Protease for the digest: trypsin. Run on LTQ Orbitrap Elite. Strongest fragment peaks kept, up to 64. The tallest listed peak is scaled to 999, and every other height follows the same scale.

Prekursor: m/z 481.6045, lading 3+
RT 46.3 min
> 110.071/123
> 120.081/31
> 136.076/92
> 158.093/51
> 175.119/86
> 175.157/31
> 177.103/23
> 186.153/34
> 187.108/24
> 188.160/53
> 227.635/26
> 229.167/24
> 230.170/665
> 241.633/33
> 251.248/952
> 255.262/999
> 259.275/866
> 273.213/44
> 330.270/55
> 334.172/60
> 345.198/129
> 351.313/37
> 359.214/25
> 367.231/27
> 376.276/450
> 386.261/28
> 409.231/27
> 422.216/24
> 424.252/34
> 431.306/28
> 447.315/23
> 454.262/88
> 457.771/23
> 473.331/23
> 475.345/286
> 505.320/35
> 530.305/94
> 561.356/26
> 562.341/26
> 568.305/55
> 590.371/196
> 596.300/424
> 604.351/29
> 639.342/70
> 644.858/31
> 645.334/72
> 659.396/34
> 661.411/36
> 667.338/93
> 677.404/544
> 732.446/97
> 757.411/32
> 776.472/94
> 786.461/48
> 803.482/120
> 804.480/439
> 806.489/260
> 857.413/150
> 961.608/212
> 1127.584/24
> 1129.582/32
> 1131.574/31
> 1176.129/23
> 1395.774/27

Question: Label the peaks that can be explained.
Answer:
y_1 376.28
y_2 475.35
y_3 590.37
y_4 677.40
y_5 776.47
b_1 345.20
b_2^2 241.63
b_3 596.30
b_4 667.34
b_4^2 334.17
y_4-H2O 659.40
a_2 454.26
a_3 568.31
a_4 639.34
int HNAV 422.22
immonium H 110.07
whole tag 230.17

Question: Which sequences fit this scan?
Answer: (+229.16)-DHNAVSDVK(+229.16)
Estimated confidence: near certain, 99%

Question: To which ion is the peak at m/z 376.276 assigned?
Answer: At m/z 376.276 the ion is y_1, which denotes the last residue (K), charge 1+.

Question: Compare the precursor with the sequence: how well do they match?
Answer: The deviation from the calculated m/z of 481.6050 is -1.0 ppm.

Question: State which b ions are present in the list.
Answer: b1, b2, b3 and b4.

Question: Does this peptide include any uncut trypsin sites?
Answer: Zero missed sites.